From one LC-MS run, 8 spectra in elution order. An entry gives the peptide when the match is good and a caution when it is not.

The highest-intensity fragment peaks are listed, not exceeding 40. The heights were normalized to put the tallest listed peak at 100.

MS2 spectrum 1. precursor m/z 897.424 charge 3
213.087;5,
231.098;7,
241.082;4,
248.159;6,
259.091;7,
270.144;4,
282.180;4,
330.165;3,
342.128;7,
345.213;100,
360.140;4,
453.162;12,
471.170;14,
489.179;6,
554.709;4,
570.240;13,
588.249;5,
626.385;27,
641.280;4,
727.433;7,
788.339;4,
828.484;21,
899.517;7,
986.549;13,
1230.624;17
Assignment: EETEVAETEQSNIDESATTPAIPTK (0.99)
Calculated mass: 2689.2454 Da
Cleavages seen: 12 of 24
Protein match: Eukaryotic initiation factor 4F subunit p150 (TIF4631, P39935)
Interpreted peaks:
213.087;5 [?],
231.098;7 [a2],
241.082;4 [b2-H2O],
248.159;6 [y2],
259.091;7 [b2],
270.144;4 [internal-TPA],
282.180;4 [internal-PAI],
330.165;3 [internal-TEV],
342.128;7 [b3-H2O],
345.213;100 [y3],
360.140;4 [b3],
453.162;12 [?],
471.170;14 [b4-H2O],
489.179;6 [b4],
554.709;4 [?],
570.240;13 [b5-H2O],
588.249;5 [b5],
626.385;27 [y6],
641.280;4 [b6-H2O],
727.433;7 [y7],
788.339;4 [?],
828.484;21 [y8],
899.517;7 [y9],
986.549;13 [y10],
1230.624;17 [y12]

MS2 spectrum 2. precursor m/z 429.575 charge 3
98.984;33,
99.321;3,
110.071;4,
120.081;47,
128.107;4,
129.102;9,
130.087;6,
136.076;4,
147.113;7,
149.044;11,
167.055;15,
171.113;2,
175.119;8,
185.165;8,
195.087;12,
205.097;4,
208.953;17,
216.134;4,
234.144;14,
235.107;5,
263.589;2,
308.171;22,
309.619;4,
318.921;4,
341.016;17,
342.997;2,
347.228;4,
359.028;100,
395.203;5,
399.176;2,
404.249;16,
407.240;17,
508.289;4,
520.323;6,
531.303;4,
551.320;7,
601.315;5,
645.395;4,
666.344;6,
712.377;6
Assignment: GHLVLTDFGLSK (0.99)
Calculated mass: 1285.7030 Da
Cleavages seen: 10 of 11
Protein match: Serine/threonine-protein kinase YPK3 (YPK3, P38070)
Interpreted peaks:
98.984;33 [?],
99.321;3 [?],
110.071;4 [H immonium],
120.081;47 [F immonium],
128.107;4 [?],
129.102;9 [y1-H2O],
130.087;6 [y1-NH3],
136.076;4 [?],
147.113;7 [y1],
149.044;11 [?],
167.055;15 [?],
171.113;2 [?],
175.119;8 [?],
185.165;8 [?],
195.087;12 [b2],
205.097;4 [?],
208.953;17 [?],
216.134;4 [y2-H2O],
234.144;14 [y2],
235.107;5 [?],
263.589;2 [?],
308.171;22 [b3],
309.619;4 [?],
318.921;4 [?],
341.016;17 [?],
342.997;2 [?],
347.228;4 [y3],
359.028;100 [?],
395.203;5 [?],
399.176;2 [?],
404.249;16 [y4],
407.240;17 [b4],
508.289;4 [?],
520.323;6 [b5],
531.303;4 [?],
551.320;7 [y5],
601.315;5 [?],
645.395;4 [?],
666.344;6 [y6],
712.377;6 [?]

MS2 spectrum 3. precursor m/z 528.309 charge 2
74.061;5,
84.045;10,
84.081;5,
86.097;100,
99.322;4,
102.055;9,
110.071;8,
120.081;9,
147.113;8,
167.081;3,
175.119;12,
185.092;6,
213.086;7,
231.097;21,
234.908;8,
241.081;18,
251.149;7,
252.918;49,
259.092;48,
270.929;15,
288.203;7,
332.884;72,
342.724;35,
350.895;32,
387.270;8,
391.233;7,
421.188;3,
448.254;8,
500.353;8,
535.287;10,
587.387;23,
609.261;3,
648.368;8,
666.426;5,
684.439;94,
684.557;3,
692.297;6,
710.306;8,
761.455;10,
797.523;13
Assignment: EELPSLVLR (0.99)
Calculated mass: 1054.6023 Da
Cleavages seen: 7 of 8
Protein match: Multifunctional protein URA2 (URA2, P07259)
Interpreted peaks:
74.061;5 [?],
84.045;10 [E-H2O immonium],
84.081;5 [?],
86.097;100 [L/I immonium],
99.322;4 [?],
102.055;9 [a1],
110.071;8 [?],
120.081;9 [?],
147.113;8 [?],
167.081;3 [internal-PS-H2O],
175.119;12 [y1],
185.092;6 [internal-PS],
213.086;7 [?],
231.097;21 [a2],
234.908;8 [?],
241.081;18 [b2-H2O],
251.149;7 [?],
252.918;49 [?],
259.092;48 [b2],
270.929;15 [?],
288.203;7 [y2],
332.884;72 [?],
342.724;35 [y6++],
350.895;32 [?],
387.270;8 [y3],
391.233;7 [?],
421.188;3 [?],
448.254;8 [?],
500.353;8 [y4],
535.287;10 [?],
587.387;23 [y5],
609.261;3 [?],
648.368;8 [?],
666.426;5 [y6-H2O],
684.439;94 [y6],
684.557;3 [?],
692.297;6 [?],
710.306;8 [?],
761.455;10 [?],
797.523;13 [y7]

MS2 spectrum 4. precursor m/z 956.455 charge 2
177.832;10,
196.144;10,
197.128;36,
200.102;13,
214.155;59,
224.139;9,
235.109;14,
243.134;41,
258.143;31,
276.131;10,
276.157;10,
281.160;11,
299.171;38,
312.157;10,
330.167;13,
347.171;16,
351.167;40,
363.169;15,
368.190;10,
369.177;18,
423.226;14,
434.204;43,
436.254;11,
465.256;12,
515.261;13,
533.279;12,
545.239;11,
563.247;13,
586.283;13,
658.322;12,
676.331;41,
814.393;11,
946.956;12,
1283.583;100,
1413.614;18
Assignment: no reliable match

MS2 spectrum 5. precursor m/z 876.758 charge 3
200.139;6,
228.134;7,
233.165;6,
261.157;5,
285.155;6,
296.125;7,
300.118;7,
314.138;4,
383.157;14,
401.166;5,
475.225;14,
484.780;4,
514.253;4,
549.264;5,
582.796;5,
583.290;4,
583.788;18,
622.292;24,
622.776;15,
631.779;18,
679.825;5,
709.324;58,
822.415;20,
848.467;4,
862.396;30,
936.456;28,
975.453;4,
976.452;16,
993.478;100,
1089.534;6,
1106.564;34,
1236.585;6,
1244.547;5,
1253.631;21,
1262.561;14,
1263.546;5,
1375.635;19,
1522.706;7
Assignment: KFGDTPSEPSDTLFLGNLSFNADR (0.90)
Calculated mass: 2627.2504 Da
Cleavages seen: 11 of 23
Protein match: Nuclear localization sequence-binding protein (NSR1, P27476)
Interpreted peaks:
200.139;6 [internal-NL-CO],
228.134;7 [internal-NL],
233.165;6 [?],
261.157;5 [?],
285.155;6 [internal-LGN],
296.125;7 [?],
300.118;7 [internal-PSD],
314.138;4 [?],
383.157;14 [?],
401.166;5 [internal-DTPS],
475.225;14 [y4],
484.780;4 [?],
514.253;4 [internal-PSDTL],
549.264;5 [b5],
582.796;5 [?],
583.290;4 [?],
583.788;18 [?],
622.292;24 [y5],
622.776;15 [b12-H2O++],
631.779;18 [b12++],
679.825;5 [?],
709.324;58 [y6],
822.415;20 [y7],
848.467;4 [?],
862.396;30 [b8],
936.456;28 [y8],
975.453;4 [y9-H2O],
976.452;16 [y9-NH3],
993.478;100 [y9],
1089.534;6 [y10-NH3],
1106.564;34 [y10],
1236.585;6 [y11-NH3],
1244.547;5 [b12-H2O],
1253.631;21 [y11],
1262.561;14 [b12],
1263.546;5 [?],
1375.635;19 [b13],
1522.706;7 [b14]

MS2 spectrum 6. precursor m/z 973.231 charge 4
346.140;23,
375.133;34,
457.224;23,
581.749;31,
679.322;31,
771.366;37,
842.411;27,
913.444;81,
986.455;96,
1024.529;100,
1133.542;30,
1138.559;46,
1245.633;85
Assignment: AMKDPEVAAIMQDPVMQSILQQAQQNPAALQEHMK (0.60)
Interpreted peaks:
346.140;23 [?],
375.133;34 [internal-MQD],
457.224;23 [b9++],
581.749;31 [?],
679.322;31 [?],
771.366;37 [b7],
842.411;27 [b8],
913.444;81 [b9],
986.455;96 [?],
1024.529;100 [y9],
1133.542;30 [?],
1138.559;46 [y10],
1245.633;85 [y22++]

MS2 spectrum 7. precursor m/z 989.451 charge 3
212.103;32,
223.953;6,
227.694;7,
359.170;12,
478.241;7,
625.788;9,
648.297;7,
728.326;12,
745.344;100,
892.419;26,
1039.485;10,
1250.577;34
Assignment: LLGPNDLDNYSYMGYPNFFPSNENGK (0.60)
Interpreted peaks:
212.103;32 [internal-PN],
223.953;6 [?],
227.694;7 [?],
359.170;12 [internal-PNF],
478.241;7 [?],
625.788;9 [y11++],
648.297;7 [y6],
728.326;12 [y7-NH3],
745.344;100 [y7],
892.419;26 [y8],
1039.485;10 [y9],
1250.577;34 [y11]

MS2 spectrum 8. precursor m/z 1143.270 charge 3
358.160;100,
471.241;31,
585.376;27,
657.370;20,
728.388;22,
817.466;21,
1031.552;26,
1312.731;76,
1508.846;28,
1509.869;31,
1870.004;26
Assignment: [+42.0106]-SDLLPLATYSLNVEPYTPVPAIDVTMPITVR (0.90)
Calculated mass: 3426.7996 Da
Cleavages seen: 8 of 30
Protein match: Peptidyl-prolyl cis-trans isomerase (FPR3, P38911)
Interpreted peaks:
358.160;100 [b3],
471.241;31 [b4],
585.376;27 [y5],
657.370;20 [?],
728.388;22 [?],
817.466;21 [y7],
1031.552;26 [y9],
1312.731;76 [y12],
1508.846;28 [y14],
1509.869;31 [?],
1870.004;26 [y17]

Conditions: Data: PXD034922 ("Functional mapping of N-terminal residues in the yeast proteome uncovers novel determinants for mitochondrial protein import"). Sample: Saccharomyces cerevisiae. The study tests whether N-terminal acetyltransferases NatA, NatB and NatC bind translating ribosomes that make specific sets of proteins, especially mitochondrial precursors for NatC. Protein A-tagged catalytic subunits (Ard1p, Nat3p, Mak3p) were immunoprecipitated by selective translating ribosome affinity purification, with an untagged strain as control. Co-purified proteins were identified by label-free LC-MS/MS in two independent experiments. Recorded for this sample: strain: BY4741; material: cells; genotype: ARD1-protein A tagged; treatment: bait Ard1p (NatA); extract: IgG affinity purification of translating ribosomes (sel-TRAP). The protease here was trypsin. Mass spectrometer Q Exactive, fragmentation HCD.